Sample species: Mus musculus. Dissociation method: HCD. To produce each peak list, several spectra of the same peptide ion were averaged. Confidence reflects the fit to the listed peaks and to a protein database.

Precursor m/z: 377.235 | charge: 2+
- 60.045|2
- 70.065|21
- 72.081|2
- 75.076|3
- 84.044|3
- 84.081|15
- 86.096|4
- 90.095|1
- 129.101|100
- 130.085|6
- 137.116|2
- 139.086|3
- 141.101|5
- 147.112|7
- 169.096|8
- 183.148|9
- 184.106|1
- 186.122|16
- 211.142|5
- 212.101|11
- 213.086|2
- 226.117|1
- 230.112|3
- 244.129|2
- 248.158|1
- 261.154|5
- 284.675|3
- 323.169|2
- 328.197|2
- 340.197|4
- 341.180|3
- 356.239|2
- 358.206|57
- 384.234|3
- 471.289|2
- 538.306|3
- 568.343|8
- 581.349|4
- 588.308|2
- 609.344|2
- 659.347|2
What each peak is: 147.112 y1 | 261.154 y2 | 358.206 y3 | 471.289 y4 | 568.343 y5 | 284.675 y5^2+ | 186.122 b2 | 129.101 y1-H2O | 130.085 y1-NH3 | 244.129 y2-NH3 | 340.197 y3-H2O | 341.180 y3-NH3 | 169.096 b2-NH3 | 183.148 internal PI-CO | 184.106 internal PN-CO | 211.142 internal PI | 212.101 internal PN | 70.065 P immonium | 84.081 K-NH3 immonium | 86.096 L/I immonium
Likeliest peptide: GKPIPNK (prob. 0.99)
Elemental formula: C34H60N10O9
Monoisotopic mass: 752.4545 Da
Bond coverage: 5 of 6
Order taken from the database: G1-K2